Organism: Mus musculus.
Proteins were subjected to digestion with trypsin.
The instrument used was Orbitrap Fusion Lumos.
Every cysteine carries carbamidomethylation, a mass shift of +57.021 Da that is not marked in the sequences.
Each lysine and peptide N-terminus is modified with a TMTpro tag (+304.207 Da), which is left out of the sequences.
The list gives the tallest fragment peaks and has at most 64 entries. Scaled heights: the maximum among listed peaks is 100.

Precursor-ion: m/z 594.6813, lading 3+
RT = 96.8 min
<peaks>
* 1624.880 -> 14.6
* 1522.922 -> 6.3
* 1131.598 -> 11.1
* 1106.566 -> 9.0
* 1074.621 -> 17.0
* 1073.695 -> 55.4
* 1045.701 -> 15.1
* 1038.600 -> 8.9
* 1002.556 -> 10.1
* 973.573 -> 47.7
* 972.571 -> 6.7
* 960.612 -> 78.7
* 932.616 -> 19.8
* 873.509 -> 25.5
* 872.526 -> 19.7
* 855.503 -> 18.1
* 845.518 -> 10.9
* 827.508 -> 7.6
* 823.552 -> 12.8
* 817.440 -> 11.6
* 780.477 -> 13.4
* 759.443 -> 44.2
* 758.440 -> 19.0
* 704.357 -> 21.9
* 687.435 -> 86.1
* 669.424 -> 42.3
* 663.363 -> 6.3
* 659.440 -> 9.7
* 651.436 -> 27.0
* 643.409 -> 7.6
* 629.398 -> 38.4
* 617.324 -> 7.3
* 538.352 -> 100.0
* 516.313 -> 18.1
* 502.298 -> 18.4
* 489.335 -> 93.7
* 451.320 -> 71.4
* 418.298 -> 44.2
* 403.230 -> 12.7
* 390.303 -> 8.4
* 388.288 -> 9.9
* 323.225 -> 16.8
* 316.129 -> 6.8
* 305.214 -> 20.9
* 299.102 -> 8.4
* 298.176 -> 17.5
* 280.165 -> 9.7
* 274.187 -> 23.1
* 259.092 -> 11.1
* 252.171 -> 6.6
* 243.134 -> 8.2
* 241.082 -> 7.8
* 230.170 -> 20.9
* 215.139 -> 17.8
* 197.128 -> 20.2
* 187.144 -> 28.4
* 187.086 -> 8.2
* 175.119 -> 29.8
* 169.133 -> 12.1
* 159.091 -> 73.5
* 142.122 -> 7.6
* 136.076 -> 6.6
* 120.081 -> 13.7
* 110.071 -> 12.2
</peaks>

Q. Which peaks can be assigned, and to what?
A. 451.320 y(1) +K; 538.352 y(2) +S; 651.436 y(3) +L; 780.477 y(4) +E; 418.298 b(1) +L; 489.335 b(2) +A; 687.435 b(4) +PT; 873.509 b(5) +W; 1002.556 b(6) +E; 1131.598 b(7) +E; 669.424 b(4)-H2O; 855.503 b(5)-H2O; 390.303 a(1); 659.440 a(4); 845.518 a(5); 215.139 int EL-CO; 241.082 int EE-H2O; 243.134 int EL; 259.092 int EE; 316.129 int WE; 159.091 imm(W); 305.214 intact tag

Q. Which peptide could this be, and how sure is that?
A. {"LAPTWEELSK": 0.99}

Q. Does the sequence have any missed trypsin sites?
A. It has none.